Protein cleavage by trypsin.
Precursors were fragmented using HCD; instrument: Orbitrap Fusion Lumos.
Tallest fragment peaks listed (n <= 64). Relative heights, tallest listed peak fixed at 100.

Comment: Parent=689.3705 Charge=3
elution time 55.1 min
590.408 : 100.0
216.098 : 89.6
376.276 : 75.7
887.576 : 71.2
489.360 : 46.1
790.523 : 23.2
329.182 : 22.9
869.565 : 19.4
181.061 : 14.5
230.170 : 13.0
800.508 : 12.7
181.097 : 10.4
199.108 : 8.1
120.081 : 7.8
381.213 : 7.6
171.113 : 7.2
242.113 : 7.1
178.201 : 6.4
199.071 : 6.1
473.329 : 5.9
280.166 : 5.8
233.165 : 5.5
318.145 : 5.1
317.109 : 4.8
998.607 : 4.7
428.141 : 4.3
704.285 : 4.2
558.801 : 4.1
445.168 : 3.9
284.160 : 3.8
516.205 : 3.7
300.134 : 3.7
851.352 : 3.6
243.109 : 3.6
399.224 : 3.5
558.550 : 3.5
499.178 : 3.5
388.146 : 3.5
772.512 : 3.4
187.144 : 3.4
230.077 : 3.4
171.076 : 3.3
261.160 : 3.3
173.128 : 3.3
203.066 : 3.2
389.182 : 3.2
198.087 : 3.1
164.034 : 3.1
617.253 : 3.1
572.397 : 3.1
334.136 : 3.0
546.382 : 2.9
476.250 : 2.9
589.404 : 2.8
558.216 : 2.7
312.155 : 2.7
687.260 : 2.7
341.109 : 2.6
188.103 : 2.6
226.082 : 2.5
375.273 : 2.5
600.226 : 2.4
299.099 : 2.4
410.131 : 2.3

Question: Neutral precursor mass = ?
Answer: That works out to 2065.090 Da: (m/z − 1.00728) × 3.

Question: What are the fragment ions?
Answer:
| m/z | ion |
|---|---|
| 120.081 | immonium F |
| 171.113 | int PT-CO |
| 181.097 | int PT-H2O |
| 188.103 | a2 |
| 198.087 | b2-H2O |
| 199.071 | b2-NH3 |
| 199.108 | int PT |
| 203.066 | int SD |
| 216.098 | b2 |
| 230.077 | int DN |
| 230.170 | whole tag |
| 233.165 | int IF-CO |
| 243.109 | int NQ |
| 261.160 | int IF |
| 299.099 | int SDN-H2O |
| 312.155 | b3-NH3 |
| 317.109 | int SDN |
| 329.182 | b3 |
| 376.276 | y1 |
| 388.146 | int ASDN |
| 399.224 | int PTVT |
| 445.168 | int SDNQ |
| 476.250 | b4 |
| 489.360 | y2 |
| 572.397 | y3-H2O |
| 590.408 | y3 |
| 772.512 | y5-H2O |
| 790.523 | y5 |
| 869.565 | y6-H2O |
| 887.576 | y6 |
| 998.607 | y7-NH3 |

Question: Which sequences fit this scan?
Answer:
1. SQIFSTASDNQPTVTIK[TMT6plex] | 0.99